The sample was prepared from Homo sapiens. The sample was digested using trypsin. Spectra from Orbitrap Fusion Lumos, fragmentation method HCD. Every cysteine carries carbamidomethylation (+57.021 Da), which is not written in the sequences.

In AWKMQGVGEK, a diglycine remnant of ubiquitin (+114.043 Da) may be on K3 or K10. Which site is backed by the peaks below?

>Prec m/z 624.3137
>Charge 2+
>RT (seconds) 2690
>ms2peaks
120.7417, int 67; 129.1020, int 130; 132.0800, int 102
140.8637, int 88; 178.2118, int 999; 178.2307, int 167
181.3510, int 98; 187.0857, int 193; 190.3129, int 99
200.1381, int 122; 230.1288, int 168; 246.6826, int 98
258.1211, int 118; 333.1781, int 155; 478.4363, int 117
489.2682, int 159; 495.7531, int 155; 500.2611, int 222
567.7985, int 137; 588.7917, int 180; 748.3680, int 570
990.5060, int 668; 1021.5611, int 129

Fits K3, not K10: y5 at 489.2682, b3 at 500.2611 and y7 at 748.3680. It is on K3, making the peptide AWK[+114.0429]MQGVGEK.

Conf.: firm
Annotation: 333.1781 -> y3, 489.2682 -> y5, 748.3680 -> y7, 990.5060 -> y8, 495.7531 -> y8^2, 588.7917 -> y9^2, 258.1211 -> b2, 500.2611 -> b3, 129.1020 -> y1-18, 230.1288 -> a2